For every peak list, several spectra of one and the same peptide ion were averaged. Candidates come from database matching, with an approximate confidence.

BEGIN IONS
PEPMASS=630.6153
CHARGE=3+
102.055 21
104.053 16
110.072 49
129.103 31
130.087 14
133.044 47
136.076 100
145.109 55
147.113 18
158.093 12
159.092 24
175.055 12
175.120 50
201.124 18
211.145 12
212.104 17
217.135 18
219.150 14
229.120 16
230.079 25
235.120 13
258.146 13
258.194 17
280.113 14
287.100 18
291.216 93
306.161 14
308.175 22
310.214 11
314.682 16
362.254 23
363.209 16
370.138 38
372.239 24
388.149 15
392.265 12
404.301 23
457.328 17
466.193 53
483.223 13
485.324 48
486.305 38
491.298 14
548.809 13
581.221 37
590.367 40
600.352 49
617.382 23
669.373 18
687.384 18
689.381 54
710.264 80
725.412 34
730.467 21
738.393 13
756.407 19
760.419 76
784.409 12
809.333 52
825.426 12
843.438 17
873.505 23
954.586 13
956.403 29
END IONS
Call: (itraq4)-LDINSSC(cam)FVEDC(cam)MR
Confidence in the match: very strong
Mods: an iTRAQ 4-plex tag on the N-terminus, carbamidomethylation on C7 and carbamidomethylation on C12; Monoisotopic mass: 1888.8239 Da
Ions assigned:
mz,ion
710.264,y5
145.109,tag ion
466.193,y3
809.333,y6
175.120,y1
600.352,b4
133.044,imm C(cam)
486.305,b3
581.221,y4
956.403,y7
102.055,imm E
756.407,b6-H2O
669.373,b5-H2O
687.384,b5
258.194,b1
104.053,imm M
306.161,y2
158.093,y1-NH3

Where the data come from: The analysed material came from Plasmodium falciparum. Fragmentation was carried out by HCD.